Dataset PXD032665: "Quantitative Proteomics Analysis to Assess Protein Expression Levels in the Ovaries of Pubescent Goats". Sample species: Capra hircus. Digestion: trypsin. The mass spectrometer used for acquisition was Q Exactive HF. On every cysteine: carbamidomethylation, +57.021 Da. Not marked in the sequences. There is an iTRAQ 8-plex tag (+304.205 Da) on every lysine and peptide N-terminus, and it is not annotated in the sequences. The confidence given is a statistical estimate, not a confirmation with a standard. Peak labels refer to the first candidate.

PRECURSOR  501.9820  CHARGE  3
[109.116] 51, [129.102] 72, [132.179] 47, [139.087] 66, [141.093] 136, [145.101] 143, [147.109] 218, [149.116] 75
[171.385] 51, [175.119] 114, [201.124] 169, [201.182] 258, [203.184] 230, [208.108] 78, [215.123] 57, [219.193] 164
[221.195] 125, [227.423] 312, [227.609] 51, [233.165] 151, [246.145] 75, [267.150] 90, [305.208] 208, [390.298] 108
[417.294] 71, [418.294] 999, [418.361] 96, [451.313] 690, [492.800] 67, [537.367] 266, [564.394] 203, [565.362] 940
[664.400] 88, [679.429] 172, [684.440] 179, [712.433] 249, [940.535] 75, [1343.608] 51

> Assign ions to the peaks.
451.313 is y1 +K | 564.394 is y2 +L | 679.429 is y3 +D | 418.294 is b1 +L | 565.362 is b2 +F | 712.433 is b3 +F | 940.535 is b5 +LD | 390.298 is a1 | 537.367 is a2 | 684.440 is a3 | 305.208 is intact tag

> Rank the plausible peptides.
LFFLDLK - 0.99

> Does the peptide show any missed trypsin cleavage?
The peptide contains none.

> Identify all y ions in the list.
y1, y2 and y3.

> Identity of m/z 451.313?
It is y1 at m/z 451.313: the last residue (K), charge 1+.